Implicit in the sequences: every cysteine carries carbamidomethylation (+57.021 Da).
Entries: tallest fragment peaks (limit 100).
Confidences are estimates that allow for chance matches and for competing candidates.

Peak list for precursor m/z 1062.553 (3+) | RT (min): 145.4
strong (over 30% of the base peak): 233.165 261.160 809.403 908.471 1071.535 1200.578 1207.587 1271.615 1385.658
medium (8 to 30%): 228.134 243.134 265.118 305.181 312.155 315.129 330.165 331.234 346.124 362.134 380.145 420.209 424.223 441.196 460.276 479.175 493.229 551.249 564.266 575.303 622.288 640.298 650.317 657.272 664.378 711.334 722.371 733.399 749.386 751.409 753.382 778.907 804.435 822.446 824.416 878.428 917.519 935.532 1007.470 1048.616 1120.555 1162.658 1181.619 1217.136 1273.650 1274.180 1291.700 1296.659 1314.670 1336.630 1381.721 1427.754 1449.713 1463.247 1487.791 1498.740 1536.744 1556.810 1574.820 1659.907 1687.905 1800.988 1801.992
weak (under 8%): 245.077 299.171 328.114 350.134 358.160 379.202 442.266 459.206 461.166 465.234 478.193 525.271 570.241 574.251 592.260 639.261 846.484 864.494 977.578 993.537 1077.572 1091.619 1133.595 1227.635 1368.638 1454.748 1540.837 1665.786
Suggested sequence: FIYTDIAPRPELASIINAEYVSFDELAK
Reliability: 99%
Chemical formula: C148H225N33O45; Calculated monoisotopic mass: 3184.6332 Da; Bonds covered: 20 of 27; From protein: Glyoxylate reductase/hydroxypyruvate reductase (grhprb, A0A8C4IWT2); Protein's organism: Dicentrarchus labrax; Residues whose order the peaks leave open: F1-I2, P8-R9, P10-A13, L26-K28
Peak annotations:
| m/z | ion |
|---|---|
| 331.234 | y3 |
| 460.276 | y4 |
| 575.303 | y5 |
| 722.371 | y6 |
| 809.403 | y7 |
| 908.471 | y8 |
| 1071.535 | y9 |
| 1200.578 | y10 |
| 1271.615 | y11 |
| 1385.658 | y12 |
| 1498.740 | y13 |
| 1181.619 | y21^2 |
| 1217.136 | y22^2 |
| 1381.721 | y25^2 |
| 1463.247 | y26^2 |
| 261.160 | b2 |
| 424.223 | b3 |
| 525.271 | b4 |
| 640.298 | b5 |
| 753.382 | b6 |
| 824.416 | b7 |
| 1077.572 | b9 |
| 1487.791 | b13 |
| 1574.820 | b14 |
| 1687.905 | b15 |
| 1800.988 | b16 |
| 993.537 | b18^2 |
| 442.266 | y4-H2O |
| 1368.638 | y12-NH3 |
| 622.288 | b5-H2O |
| 1556.810 | b14-H2O |
| 778.907 | b14-H2O^2 |
| 233.165 | a2 |
| 1659.907 | a15 |
| 228.134 | internal IN |
| 243.134 | internal EL |
| 245.077 | internal DE |
| 265.118 | internal YT |
| 299.171 | internal INA |
| 312.155 | internal TDI-H2O |
| 315.129 | internal NAE |
| 330.165 | internal TDI |
| 350.134 | internal SFD |
| 358.160 | internal DEL |
| 362.134 | internal YTD-H2O |
| 380.145 | internal YTD |
| 478.193 | internal NAEY |
| 479.175 | internal SFDE |
| 493.229 | internal IYTD |
| 664.378 | internal PRPELA |
| 1801.992 | b16+i |

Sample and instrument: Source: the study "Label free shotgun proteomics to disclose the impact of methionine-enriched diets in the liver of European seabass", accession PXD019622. Taxon: Dicentrarchus labrax. Conditions of this sample: material: liver; time: 85 days of feeding. enzyme=trypsin. Data acquired on Q Exactive.